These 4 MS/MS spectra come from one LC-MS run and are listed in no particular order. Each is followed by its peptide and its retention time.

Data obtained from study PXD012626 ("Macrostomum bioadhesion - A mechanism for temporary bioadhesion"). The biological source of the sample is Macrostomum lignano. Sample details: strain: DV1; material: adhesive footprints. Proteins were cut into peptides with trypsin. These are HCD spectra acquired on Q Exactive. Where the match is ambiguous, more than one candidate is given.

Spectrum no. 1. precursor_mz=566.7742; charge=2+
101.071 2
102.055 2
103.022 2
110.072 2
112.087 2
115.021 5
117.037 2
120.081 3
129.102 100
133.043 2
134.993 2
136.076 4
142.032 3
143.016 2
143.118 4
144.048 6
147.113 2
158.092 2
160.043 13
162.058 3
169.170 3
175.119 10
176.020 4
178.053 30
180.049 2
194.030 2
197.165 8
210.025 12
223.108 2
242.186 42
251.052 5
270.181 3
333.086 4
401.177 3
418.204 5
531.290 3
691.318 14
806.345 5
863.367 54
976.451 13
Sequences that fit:
* [+57.0215]-VIGDC[+57.0215]IGGER	fairly high
Ions assigned:
immonium E: 102.06
immonium R-NH3: 112.09
a1: 129.10
immonium C(cam): 133.04
y1-NH3: 158.09
y1: 175.12
a2: 242.19
b2: 270.18
internal GDC[+57.0215]: 333.09
y4-NH3: 401.18
y4: 418.20
y5: 531.29
y6: 691.32
y7: 806.35
y8: 863.37
y9: 976.45
Recorded at 25.5 min

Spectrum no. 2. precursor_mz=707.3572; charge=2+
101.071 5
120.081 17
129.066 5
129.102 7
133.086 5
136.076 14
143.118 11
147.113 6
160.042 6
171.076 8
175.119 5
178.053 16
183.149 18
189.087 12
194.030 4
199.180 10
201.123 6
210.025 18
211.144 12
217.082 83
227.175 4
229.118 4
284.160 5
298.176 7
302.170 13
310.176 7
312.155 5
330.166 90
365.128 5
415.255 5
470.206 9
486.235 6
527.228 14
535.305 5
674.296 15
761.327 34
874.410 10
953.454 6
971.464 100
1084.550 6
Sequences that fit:
* TDLLPLSFGC[+57.0215]YK	high
Ions assigned:
immonium F: 120.08
y1-H2O: 129.10
immonium Y: 136.08
y1: 147.11
internal LP-CO: 183.15
a2: 189.09
internal LL-CO: 199.18
internal LS: 201.12
internal LP: 211.14
b2: 217.08
internal LL: 227.18
internal DL: 229.12
internal PLS: 298.18
a3: 302.17
y2: 310.18
b3-H2O: 312.16
b3: 330.17
internal FGC[+57.0215]: 365.13
y3: 470.21
y8++: 486.24
y4: 527.23
y5: 674.30
y6: 761.33
y7: 874.41
y8-H2O: 953.45
y8: 971.46
y9: 1084.55
Recorded at 43.6 min

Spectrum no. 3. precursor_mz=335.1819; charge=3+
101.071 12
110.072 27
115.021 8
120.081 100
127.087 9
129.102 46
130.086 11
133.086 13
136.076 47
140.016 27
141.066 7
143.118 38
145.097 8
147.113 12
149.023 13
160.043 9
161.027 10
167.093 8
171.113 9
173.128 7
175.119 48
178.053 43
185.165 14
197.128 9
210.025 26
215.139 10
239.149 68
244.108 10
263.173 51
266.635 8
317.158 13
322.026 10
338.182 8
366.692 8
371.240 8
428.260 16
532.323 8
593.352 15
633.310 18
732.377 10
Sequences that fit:
* TGIVTH[+57.0215]YR	fairly high
Ions assigned:
immonium H: 110.07
immonium Y: 136.08
b2-H2O: 141.07
y1: 175.12
y3++: 266.64
y4++: 317.16
y2: 338.18
y5++: 366.69
y4: 633.31
y5: 732.38
Recorded at 20.7 min

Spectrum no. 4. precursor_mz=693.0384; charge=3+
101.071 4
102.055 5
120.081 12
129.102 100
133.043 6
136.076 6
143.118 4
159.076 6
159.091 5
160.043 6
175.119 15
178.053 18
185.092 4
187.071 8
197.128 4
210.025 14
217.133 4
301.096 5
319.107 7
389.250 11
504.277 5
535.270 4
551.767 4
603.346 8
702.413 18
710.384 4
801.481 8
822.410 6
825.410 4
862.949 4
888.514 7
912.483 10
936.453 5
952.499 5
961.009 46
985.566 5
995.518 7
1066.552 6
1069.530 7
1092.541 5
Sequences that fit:
* [+57.0215]-VPVARPGEDNPSVVVDLTR	fairly high
Ions assigned:
immonium E: 102.06
a1: 129.10
internal GE-CO: 159.08
y1: 175.12
internal PS: 185.09
internal GE: 187.07
internal PV: 197.13
y3: 389.25
y4: 504.28
y5: 603.35
y6: 702.41
y7: 801.48
y16++: 862.95
y8: 888.51
y17++: 912.48
y18-NH3++: 952.50
y18++: 961.01
y9: 985.57
b10: 1092.54
Recorded at 33.9 min